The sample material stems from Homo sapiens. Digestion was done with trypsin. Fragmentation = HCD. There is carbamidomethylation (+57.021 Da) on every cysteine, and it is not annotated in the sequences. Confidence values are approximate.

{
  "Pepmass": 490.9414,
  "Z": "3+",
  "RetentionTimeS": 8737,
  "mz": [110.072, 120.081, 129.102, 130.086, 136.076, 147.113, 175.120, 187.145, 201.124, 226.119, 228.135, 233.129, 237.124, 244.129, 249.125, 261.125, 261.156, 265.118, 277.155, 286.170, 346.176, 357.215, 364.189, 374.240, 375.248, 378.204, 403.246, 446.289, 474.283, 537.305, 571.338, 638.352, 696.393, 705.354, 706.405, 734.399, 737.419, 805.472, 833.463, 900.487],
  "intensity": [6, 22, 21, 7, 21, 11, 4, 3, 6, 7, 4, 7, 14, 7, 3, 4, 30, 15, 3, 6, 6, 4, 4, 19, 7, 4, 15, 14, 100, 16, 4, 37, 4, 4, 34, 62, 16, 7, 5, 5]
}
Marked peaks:
120.08,imm. F
129.10,y1-H2O
130.09,y1-NH3
136.08,imm. Y
147.11,y1
201.12,internal VT
228.14,internal LN
233.13,internal PY-CO
237.12,internal TY-CO
244.13,y2-NH3
261.13,internal PY
261.16,y2
265.12,internal TY
277.16,internal YL
286.17,b5^2+
346.18,internal YVT-H2O
357.22,y3-NH3
364.19,internal YVT
374.24,y3
375.25,a3
378.20,internal TYL
403.25,b3
446.29,a4
474.28,b4
537.31,y4
571.34,b5
638.35,y5
706.41,a6
734.40,b6
737.42,y6
805.47,a7
833.46,b7
900.49,y7
Likeliest peptide: RFVAPYVTYLNK - 99%
Formula: C71H107N17O17
Theoretical neutral mass: 1469.8031 Da
Precursor error: -0.5 ppm
Backbone bonds with an ion: 9 of 11
Residues the ladder does not order: R1-V3